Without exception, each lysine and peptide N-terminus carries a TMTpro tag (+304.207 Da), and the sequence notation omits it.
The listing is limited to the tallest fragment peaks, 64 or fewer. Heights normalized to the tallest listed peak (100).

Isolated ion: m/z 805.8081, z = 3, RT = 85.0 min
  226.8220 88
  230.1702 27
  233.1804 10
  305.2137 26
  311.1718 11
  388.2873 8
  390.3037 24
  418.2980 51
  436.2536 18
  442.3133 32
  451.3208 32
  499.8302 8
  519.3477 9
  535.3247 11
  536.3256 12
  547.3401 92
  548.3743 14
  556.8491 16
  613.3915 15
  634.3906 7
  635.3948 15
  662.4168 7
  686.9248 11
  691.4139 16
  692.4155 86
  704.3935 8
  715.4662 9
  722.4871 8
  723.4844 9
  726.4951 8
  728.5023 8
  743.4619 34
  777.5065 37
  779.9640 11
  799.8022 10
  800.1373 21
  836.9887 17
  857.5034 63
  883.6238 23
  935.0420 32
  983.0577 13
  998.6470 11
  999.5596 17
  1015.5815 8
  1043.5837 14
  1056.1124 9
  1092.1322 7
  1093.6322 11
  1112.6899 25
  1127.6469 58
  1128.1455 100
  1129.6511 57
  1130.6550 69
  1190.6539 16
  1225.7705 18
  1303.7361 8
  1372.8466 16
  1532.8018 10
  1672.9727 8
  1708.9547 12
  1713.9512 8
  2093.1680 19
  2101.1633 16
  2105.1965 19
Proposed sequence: IEPVNWFLNDKK
Confidence: confident, 99%
Mods: only the fixed ones | Explained intensity: 47% | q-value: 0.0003 | Order not fixed by the main ion series: P3-V4
Interpreted peaks: 305.2137: cleaved tag, 311.1718: int(PVN), 390.3037: a1, 418.2980: b1, 442.3133: y2++, 451.3208: y1, 499.8302: y3++, 519.3477: a2, 547.3401: b2, 556.8491: y4++, 613.3915: y5++, 686.9248: y6++, 715.4662: a4, 743.4619: b4, 779.9640: y7++, 799.8022: parent-H2O+++, 800.1373: parent-NH3+++, 836.9887: y8++, 857.5034: b5, 883.6238: y2, 935.0420: y10++, 983.0577: b11++, 998.6470: y3, 999.5596: y11++, 1043.5837: b6, 1112.6899: y4, 1190.6539: b7, 1225.7705: y5, 1303.7361: b8, 1372.8466: y6, 1532.8018: b10, 1672.9727: y8

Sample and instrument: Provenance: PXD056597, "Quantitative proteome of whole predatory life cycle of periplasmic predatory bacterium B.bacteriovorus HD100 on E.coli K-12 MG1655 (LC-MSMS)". The analysed material came from Bdellovibrio bacteriovorus HD100. The digesting enzyme was trypsin. The peptides were measured on Orbitrap Fusion Lumos.